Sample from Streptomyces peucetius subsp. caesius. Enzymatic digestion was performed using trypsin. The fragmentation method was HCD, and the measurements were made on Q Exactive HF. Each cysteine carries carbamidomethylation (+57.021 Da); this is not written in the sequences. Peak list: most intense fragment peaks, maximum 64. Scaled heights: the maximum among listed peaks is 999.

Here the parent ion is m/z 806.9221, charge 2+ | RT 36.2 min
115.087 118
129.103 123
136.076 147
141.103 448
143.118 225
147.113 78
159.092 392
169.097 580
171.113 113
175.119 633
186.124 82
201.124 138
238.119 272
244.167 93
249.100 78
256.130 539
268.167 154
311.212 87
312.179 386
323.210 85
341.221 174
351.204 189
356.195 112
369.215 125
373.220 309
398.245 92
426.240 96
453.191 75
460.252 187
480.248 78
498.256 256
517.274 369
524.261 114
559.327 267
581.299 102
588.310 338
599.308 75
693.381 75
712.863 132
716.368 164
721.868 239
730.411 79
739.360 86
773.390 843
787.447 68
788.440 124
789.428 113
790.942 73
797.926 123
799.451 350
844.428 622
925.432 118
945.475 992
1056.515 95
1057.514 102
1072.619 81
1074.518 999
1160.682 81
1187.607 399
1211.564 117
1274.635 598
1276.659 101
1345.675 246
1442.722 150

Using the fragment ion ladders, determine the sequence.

The neutral mass is 1611.830 Da for the 2+ precursor at m/z 806.9221.

Starting from water plus a proton (19.018), the y series reads from the C-terminus:
y1 175.119: +156.101 = R
y3 373.220: +198.101 = a gap (could be P + T, in either order)
y4 460.252: +87.032 = S
y5 517.274: +57.022 = G
y6 588.310: +71.036 = A
y7 716.368: +128.058 = Q
y8 773.390: +57.022 = G
y9 844.428: +71.038 = A
y10 945.475: +101.047 = T
y11 1074.518: +129.043 = E
y12 1187.607: +113.089 = L/I
y13 1274.635: +87.028 = S
y14 1345.675: +71.040 = A
y15 1442.722: +97.047 = P
Subtracting the last y ion from MH+: 170.11 = a gap (could be A + V, or G + L/I, in either order)

b ladder as read from the N-terminus, with a proton (1.007) as the base:
b2 171.113: +170.106 = a gap (could be A + V, or G + L/I, in either order)
b3 268.167: +97.054 = P
b5 426.240: +158.073 = a gap (could be A + S, or G + T, in either order)

Together the steps give (170.106 Da)PASLETAGQAGS(198.101 Da)R, with each open stretch written as its mass. Leu and Ile weigh the same, so both are written L.

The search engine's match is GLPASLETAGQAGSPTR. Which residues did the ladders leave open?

GL weighs 170.106, for the gap of 170.106.
PT weighs 198.100, for the gap of 198.101.
The peptide's calculated mass is 1611.822 Da.

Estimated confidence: 99%
Fragment matches: [(141.103, "int. PA-CO"), (143.118, "a2"), (169.097, "int. PA"), (171.113, "b2"), (175.119, "y1"), (201.124, "int. SL"), (238.119, "int. PAS-H2O"), (256.130, "int. PAS"), (268.167, "b3"), (356.195, "y3-NH3"), (369.215, "int. LPAS"), (373.220, "y3"), (426.240, "b5"), (460.252, "y4"), (498.256, "int. PASLE"), (517.274, "y5"), (588.310, "y6"), (599.308, "int. PASLET"), (712.863, "y15-H2O^2"), (716.368, "y7"), (721.868, "y15^2"), (773.390, "y8"), (844.428, "y9"), (945.475, "y10"), (1056.515, "y11-H2O"), (1057.514, "y11-H2O iso1"), (1074.518, "y11"), (1187.607, "y12"), (1274.635, "y13"), (1345.675, "y14"), (1442.722, "y15")]